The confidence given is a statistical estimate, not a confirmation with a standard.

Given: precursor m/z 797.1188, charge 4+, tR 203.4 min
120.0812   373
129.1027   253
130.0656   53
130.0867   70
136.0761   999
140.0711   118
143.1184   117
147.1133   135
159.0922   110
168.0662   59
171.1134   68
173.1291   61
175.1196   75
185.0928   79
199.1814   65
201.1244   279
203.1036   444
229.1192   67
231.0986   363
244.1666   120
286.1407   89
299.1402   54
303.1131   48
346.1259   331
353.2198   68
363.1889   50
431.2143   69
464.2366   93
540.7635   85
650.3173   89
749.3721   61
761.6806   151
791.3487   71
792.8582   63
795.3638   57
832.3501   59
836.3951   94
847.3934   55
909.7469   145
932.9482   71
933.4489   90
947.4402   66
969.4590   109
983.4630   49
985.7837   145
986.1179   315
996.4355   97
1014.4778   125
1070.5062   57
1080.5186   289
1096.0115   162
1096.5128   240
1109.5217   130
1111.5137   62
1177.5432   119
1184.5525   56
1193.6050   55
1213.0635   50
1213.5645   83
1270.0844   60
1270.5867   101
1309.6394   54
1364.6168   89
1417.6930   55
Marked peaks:
- 147.1133: y1
- 363.1889: y3
- 464.2366: y4
- 650.3173: y5
- 836.3951: y6
- 983.4630: y7
- 1080.5186: y8
- 540.7635: y8(2+)
- 1193.6050: y9
- 1417.6930: y11
- 932.9482: y14(2+)
- 1014.4778: y15(2+)
- 1096.0115: y16(2+)
- 1177.5432: y17(2+)
- 1213.0635: y18(2+)
- 1270.0844: y19(2+)
- 909.7469: y21(3+)
- 947.4402: y22(3+)
- 985.7837: y23(3+)
- 231.0986: b2
- 346.1259: b3
- 832.3501: b8
- 129.1027: y1-H2O
- 130.0867: y1-NH3
- 203.1036: a2
- 792.8582: precursor-NH3(4+)
- 143.1184: IG-CO internal
- 171.1134: IG internal
- 201.1244: DI-CO internal
- 229.1192: DI internal
- 286.1407: DIG internal
- 303.1131: GMN internal
- 120.0812: imm. F
- 136.0761: imm. Y
- 159.0922: imm. W
- 933.4489: y14(2+) M+1
- 986.1179: y23(3+) M+1
- 1096.5128: y16(2+) M+1
- 1213.5645: y18(2+) M+1
- 1270.5867: y19(2+) M+1
Assignment: TEDIGMNAYYYYFHSHLPFWWTSEK
Match confidence: 99%
Molecular formula: C153H197N33O41S
Theoretical neutral mass: 3184.4065 Da
Precursor error: +12.4 ppm
Intensity explained: 78%
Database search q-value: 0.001
Peptide ends: one end was not made by the enzyme

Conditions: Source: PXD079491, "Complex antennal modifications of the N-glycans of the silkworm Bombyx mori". Species of origin: Bombyx mori. The proteins were cleaved with trypsin. Recorded with HCD fragmentation (instrument: Q Exactive HF).